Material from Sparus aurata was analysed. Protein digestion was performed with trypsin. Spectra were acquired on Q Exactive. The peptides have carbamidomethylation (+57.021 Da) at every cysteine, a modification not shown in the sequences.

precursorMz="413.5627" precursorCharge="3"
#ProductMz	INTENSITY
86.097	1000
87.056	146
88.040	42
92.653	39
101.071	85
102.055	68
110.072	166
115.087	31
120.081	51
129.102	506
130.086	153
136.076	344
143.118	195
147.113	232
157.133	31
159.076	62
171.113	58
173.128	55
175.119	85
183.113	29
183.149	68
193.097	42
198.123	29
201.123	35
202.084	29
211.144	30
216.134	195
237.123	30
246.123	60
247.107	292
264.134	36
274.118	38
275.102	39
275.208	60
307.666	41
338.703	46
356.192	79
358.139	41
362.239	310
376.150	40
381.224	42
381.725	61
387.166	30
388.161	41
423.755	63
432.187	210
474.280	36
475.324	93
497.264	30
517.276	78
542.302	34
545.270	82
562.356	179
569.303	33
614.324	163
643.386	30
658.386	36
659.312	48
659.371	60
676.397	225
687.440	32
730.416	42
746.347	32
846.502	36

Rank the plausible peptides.
QYTGINSISKK
Confidence: almost certain, 99%

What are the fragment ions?
Imm-L/I 86.097
Imm-N 87.056
a1 101.071
y1-H2O 129.102
y1-NH3 130.086
Imm-Y 136.076
int(GI-CO) 143.118
y1 147.113
int(TG) 159.076
int(GI) 171.113
int(SI-CO) 173.128
int(SI-H2O) 183.113
int(SK-H2O) 198.123
int(SI) 201.123
int(SK) 216.134
a2 264.134
b2-H2O 274.118
b2-NH3 275.102
y2 275.208
y6++ 338.703
y3 362.239
b3-NH3 376.150
y8++ 423.755
b4-H2O 432.187
y9++ 474.280
y4 475.324
b5-H2O 545.270
y5 562.356
y6-H2O 658.386
b6-H2O 659.312
y6-NH3 659.371
y6 676.397
b7-H2O 746.347
y8 846.502

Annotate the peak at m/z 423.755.
That peak, m/z 423.755, is y8++: the last 8 residues (GINSISKK), charge 2+.

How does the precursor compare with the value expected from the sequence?
The calculated m/z equals 413.5628; accordingly, the error equals -0.3 ppm.

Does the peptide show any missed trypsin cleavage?
1, C-terminal to K10.

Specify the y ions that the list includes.
y1, y2, y3, y4, y5, y6, y8 and y9.